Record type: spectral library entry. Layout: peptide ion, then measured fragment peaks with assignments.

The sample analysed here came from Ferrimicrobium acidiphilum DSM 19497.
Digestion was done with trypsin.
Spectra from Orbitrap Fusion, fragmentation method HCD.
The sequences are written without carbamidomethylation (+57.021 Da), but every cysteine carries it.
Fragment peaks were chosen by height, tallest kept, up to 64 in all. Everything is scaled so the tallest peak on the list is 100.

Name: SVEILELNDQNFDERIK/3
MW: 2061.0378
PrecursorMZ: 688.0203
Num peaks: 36
158.57 6
159.11 54 a2
173.39 58
187.11 27 b2
192.36 6
215.14 11 int. EI-28
243.13 7 int. EI
258.68 6
316.15 25 b3
369.12 7
369.18 7
429.24 7 b4
485.27 11 int. EILE
496.24 9
516.24 9
603.28 23
639.81 15 y10(2+)
679.35 52
696.35 25 y11(2+)
731.85 6
750.34 39
752.37 9 y12-17(2+)
760.87 43 y12(2+)
817.42 100 y13(2+)
863.43 66
873.96 47 y14(2+)
909.93 7
921.47 8 y7
929.48 20 y15-18(2+)
938.48 100 y15(2+)
962.50 24
1049.52 11 y8
1050.56 9
1075.59 8
1278.61 13 y10
1391.68 9 y11
Match probability: 99%

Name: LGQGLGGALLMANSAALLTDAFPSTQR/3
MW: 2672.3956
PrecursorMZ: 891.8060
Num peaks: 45
173.38 11
173.40 43
254.54 6
269.96 5
271.17 5
305.58 7
469.28 8 b5
553.27 12
588.31 100 y5
633.34 25
642.34 22
668.86 28
669.36 33
677.87 19
691.36 8
699.40 18
713.38 43
735.38 48 y6
767.44 16 b9
769.92 11
770.43 14
806.42 32 y7
817.45 6
821.75 7
847.45 9
880.53 20 b10
895.47 12
901.47 15
921.44 56 y8
940.44 7
967.50 7
1011.57 12 b11
1022.49 90 y9
1082.60 13 b12
1105.54 44
1117.56 8 y10-18
1135.58 41 y10
1248.65 17 y11
1257.66 10
1319.70 13 y12
1320.69 9
1408.74 10 b16-17
1425.75 21 b16
1502.71 7
1538.83 7 b17
Match probability: 99%

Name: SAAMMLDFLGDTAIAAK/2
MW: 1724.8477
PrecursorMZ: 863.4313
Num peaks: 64
147.11 5 y1
159.08 7 b2
173.38 6
173.40 15
175.09 2
185.09 4
218.15 8 y2
230.11 36 b3
263.09 4 int. MM
268.13 3
285.16 8
289.10 2
289.19 21 y3
316.13 3
333.16 5 a4
334.13 5 int. AMM
343.14 9 b4-18
360.16 3 int. MLD
361.15 27 b4
376.18 2
399.17 3
402.27 6 y4
416.20 13
458.23 2
464.20 3 a5
473.31 4 y5
474.18 9 b5-18
474.25 3
491.20 4 int. MMLD
492.20 22 b5
529.27 6
560.26 2
562.24 3
574.36 9 y6
577.28 4 a6
587.27 7 b6-18
600.31 3
605.28 11 b6
623.26 2
689.38 12 y7
702.30 7 b7-18
709.31 2
718.36 3
720.31 10 b7
736.33 5
746.25 3
746.40 86 y8
822.37 3
833.40 6
849.38 6
859.49 45 y9
867.38 9 b8
868.37 2
904.45 4
952.44 2
962.46 2 b9-18
980.46 6 b9
1006.56 42 y10
1121.58 100 y11
1234.67 78 y12
1306.59 2 b13-18
1365.71 53 y13
1366.09 3
1496.75 8 y14
Match probability: 99%

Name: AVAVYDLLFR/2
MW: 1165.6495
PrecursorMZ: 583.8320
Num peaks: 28
110.73 3
136.08 4 immonium Y
143.12 52 a2
171.11 40 b2
173.39 5
173.40 4
175.12 6 y1
197.13 3
242.15 37 b3
279.10 2 int. YD
305.16 2 y2-17
313.22 5 a4
322.19 4 y2
341.22 4 b4
392.18 2 int. YDL
405.21 2 y6-17(2+)
413.73 2 y6(2+)
435.27 6 y3
449.20 1 int. AVYD
548.36 24 y4
553.30 2
646.36 1 y5-17
663.38 25 y5
675.38 1
809.41 2 y6-17
826.45 99 y6
925.51 39 y7
996.55 100 y8
Match probability: 99%